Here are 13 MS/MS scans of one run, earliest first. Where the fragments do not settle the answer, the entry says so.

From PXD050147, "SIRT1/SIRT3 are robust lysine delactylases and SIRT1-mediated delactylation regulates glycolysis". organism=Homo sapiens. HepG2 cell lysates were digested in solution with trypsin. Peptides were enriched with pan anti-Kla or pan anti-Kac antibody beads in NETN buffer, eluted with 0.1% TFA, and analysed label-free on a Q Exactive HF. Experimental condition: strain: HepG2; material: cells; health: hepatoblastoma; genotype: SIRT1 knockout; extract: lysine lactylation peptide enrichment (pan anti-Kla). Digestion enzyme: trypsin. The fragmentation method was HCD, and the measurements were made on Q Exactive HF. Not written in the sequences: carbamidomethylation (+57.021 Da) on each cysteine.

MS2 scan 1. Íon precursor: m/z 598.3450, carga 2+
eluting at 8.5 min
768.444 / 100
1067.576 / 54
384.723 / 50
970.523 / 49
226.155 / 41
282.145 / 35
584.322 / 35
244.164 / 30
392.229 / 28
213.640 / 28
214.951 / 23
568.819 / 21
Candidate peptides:
#1 KPTTPPAQK(lac)R 0.40
What each peak is: 226.155 is b2+, 384.723 is y6++, 768.444 is y6+, 970.523 is y8+, 1067.576 is y9+

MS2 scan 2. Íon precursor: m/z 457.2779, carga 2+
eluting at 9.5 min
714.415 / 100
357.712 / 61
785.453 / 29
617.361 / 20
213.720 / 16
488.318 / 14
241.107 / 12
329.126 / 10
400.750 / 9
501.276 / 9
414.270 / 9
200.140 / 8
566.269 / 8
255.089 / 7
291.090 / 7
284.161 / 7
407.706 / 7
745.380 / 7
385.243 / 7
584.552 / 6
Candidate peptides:
#1 KAPEK(lac)LR 0.85
What each peak is: 200.140 is b2+, 357.712 is y5++, 488.318 is y3+, 617.361 is y4+, 714.415 is y5+, 785.453 is y6+

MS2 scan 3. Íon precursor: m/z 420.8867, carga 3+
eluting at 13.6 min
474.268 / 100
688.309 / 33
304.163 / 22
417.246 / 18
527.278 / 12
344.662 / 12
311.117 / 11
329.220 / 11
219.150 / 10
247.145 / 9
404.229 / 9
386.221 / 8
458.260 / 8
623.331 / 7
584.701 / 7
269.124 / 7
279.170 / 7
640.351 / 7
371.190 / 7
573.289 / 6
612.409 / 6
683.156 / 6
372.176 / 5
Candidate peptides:
#1 K(lac)KEDDVGIER 0.50
#2 KK(lac)EDDVGIER 0.40
Localization is not certain.
What each peak is for the first candidate: 304.163 is y2+, 329.220 is b2+, 344.662 is b5++, 417.246 is y3+, 458.260 is b3+, 474.268 is y4+, 573.289 is b4+, 688.309 is b5+

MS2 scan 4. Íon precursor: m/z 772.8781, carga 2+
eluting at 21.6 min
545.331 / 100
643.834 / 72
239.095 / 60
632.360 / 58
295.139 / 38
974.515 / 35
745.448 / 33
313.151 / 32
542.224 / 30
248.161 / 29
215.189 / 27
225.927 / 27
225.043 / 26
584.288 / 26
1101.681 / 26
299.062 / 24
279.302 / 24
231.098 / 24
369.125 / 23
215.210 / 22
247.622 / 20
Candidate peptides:
#1 EEPSQNDISPK(lac)TK 0.70
What each peak is: 231.098 is a2+, 248.161 is y2+, 295.139 is internal PSQ-H2O, 313.151 is internal PSQ, 542.224 is internal PSQND, 545.331 is y4+, 632.360 is y5+, 643.834 is y11++, 745.448 is y6+, 974.515 is y8+

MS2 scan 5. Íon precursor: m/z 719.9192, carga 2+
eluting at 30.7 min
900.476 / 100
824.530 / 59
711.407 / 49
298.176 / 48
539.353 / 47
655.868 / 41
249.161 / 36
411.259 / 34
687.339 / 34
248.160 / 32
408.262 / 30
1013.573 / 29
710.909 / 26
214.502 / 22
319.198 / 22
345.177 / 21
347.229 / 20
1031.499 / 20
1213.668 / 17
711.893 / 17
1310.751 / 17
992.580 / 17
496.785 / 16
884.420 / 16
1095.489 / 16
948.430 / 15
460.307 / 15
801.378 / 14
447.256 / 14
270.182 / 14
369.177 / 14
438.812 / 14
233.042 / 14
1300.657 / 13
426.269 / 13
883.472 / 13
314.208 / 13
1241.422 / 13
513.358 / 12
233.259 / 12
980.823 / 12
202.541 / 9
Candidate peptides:
#1 KPK(lac)LPEVQQATK 0.75
What each peak is: 248.160 is y2+, 270.182 is internal PK(lac)-CO, 298.176 is internal PK(lac), 314.208 is internal K(lac)L, 319.198 is y3+, 408.262 is b3-H2O+, 411.259 is internal PK(lac)L, 426.269 is b3+, 447.256 is y4+, 496.785 is b8++, 539.353 is b4+, 655.868 is y11++, 710.909 is precursor-H2O++, 711.407 is precursor-NH3++, 900.476 is y8+, 992.580 is b8+, 1013.573 is y9+, 1213.668 is y10+, 1310.751 is y11+

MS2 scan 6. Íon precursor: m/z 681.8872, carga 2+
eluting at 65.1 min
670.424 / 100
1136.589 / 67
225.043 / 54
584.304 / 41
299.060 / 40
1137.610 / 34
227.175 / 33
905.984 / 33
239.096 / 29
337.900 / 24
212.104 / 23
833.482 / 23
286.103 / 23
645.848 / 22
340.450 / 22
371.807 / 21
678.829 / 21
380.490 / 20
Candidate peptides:
#1 LITDSYPVVK(lac)R 0.40
What each peak is: 227.175 is b2+, 670.424 is y5+, 833.482 is y6+, 1136.589 is y9+

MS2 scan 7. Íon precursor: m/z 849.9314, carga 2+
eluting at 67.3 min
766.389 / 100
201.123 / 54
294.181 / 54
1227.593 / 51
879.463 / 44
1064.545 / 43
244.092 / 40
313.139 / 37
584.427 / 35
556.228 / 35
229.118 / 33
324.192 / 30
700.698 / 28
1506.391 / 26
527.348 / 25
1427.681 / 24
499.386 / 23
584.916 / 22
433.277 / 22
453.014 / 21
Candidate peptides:
#1 EVLEYNAIGGK(lac)YNR picked at isotope +1 0.40
What each peak is: 201.123 is a2+, 229.118 is b2+, 324.192 is b3-H2O+, 766.389 is y6+, 879.463 is y7+, 1064.545 is y9+, 1227.593 is y10+

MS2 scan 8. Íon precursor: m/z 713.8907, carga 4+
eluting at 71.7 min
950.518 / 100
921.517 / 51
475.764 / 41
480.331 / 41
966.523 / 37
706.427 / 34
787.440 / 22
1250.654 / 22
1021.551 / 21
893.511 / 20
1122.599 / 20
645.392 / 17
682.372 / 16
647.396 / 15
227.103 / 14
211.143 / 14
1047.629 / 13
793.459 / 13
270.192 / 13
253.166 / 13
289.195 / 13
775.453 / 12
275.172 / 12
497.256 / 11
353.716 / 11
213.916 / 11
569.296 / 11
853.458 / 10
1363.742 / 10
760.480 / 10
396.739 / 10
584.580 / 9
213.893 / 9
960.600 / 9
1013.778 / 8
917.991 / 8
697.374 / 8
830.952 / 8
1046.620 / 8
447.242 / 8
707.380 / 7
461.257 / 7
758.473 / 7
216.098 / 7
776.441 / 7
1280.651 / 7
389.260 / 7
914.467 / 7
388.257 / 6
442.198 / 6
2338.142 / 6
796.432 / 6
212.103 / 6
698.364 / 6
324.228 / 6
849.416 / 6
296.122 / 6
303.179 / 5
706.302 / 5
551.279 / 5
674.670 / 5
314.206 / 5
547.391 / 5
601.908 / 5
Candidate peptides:
#1 LRPLPESQPSSSPLLQTAPGVK(lac)GHQR 0.90
What each peak is: 211.143 is internal PL, 216.098 is internal SQ, 227.103 is internal PE, 253.166 is b2-NH3+, 270.192 is b2+, 289.195 is b5++, 303.179 is y2+, 324.228 is internal PLL, 353.716 is b6++, 461.257 is b8++, 475.764 is y8++, 480.331 is b4+, 497.256 is y4+, 569.296 is internal PSSSPL, 682.372 is y12++, 697.374 is y5+, 706.427 is b6+, 775.453 is b7-H2O+, 776.441 is b7-NH3+, 787.440 is y14++, 793.459 is b7+, 796.432 is y6+, 830.952 is y15++, 853.458 is y7+, 917.991 is y17++, 921.517 is b8+, 950.518 is y8+, 966.523 is y18++, 1021.551 is y9+, 1122.599 is y10+, 1250.654 is y11+, 1363.742 is y12+

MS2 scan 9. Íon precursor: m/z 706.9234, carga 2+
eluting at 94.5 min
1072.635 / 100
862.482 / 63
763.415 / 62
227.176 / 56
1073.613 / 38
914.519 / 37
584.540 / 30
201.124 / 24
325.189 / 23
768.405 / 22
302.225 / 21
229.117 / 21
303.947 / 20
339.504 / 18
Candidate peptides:
#1 LLNPLVSK(lac)ISEK 0.35
What each peak is: 201.124 is internal IS, 227.176 is b2+, 325.189 is internal LNP, 763.415 is y6+, 862.482 is y7+, 1072.635 is y9+

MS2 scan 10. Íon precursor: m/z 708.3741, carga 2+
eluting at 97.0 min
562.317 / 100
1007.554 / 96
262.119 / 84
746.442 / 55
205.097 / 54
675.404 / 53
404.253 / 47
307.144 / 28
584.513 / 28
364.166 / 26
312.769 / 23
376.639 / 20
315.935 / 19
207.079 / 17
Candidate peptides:
#1 GFGFGGFAISAGK(lac)K 0.70
What each peak is: 205.097 is b2+, 262.119 is b3+, 404.253 is y3+, 562.317 is y5+, 675.404 is y6+, 746.442 is y7+, 1007.554 is y10+

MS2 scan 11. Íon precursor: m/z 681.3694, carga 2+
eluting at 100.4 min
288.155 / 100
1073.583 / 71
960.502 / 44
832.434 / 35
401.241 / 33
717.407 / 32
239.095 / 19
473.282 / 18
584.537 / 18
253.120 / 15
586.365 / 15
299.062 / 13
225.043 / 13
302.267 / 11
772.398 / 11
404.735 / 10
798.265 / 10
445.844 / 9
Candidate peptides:
#1 SK(lac)LQDMLANLR picked at isotope +1 0.90
What each peak is: 288.155 is b2+, 401.241 is b3+, 473.282 is y4+, 586.365 is y5+, 717.407 is y6+, 832.434 is y7+, 960.502 is y8+, 1073.583 is y9+

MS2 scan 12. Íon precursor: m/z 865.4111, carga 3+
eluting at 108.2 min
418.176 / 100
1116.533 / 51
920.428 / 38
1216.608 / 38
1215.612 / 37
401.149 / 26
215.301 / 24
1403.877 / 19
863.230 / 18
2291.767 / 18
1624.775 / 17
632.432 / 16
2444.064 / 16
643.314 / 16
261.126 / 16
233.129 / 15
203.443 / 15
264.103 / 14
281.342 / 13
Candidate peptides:
#1 HGGYK(lac)FSAPVVPSSFNFGGPAPGMN 0.40
What each peak is: 264.103 is y2+, 401.149 is y4-NH3+, 418.176 is y4+, 920.428 is b8+, 1116.533 is b10+, 1215.612 is b11+, 1216.608 is b11+ 13C

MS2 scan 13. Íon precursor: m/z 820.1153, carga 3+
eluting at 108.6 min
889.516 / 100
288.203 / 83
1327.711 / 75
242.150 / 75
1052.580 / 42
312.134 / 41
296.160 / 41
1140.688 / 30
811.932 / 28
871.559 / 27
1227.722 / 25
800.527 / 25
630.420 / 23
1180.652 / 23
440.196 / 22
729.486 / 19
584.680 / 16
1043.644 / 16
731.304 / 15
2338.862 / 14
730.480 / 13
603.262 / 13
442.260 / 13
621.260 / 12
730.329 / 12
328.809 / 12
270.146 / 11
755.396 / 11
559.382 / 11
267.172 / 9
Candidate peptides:
#1 GAILSEEELAAM(ox)SPTAAAVAK(lac)IVK 0.40
What each peak is: 242.150 is b3+, 270.146 is internal PTA, 442.260 is b5+, 559.382 is y4+, 630.420 is y5+, 729.486 is y6+, 800.527 is y7+, 871.559 is y8+, 1043.644 is y10+, 1140.688 is y11+, 1227.722 is y12+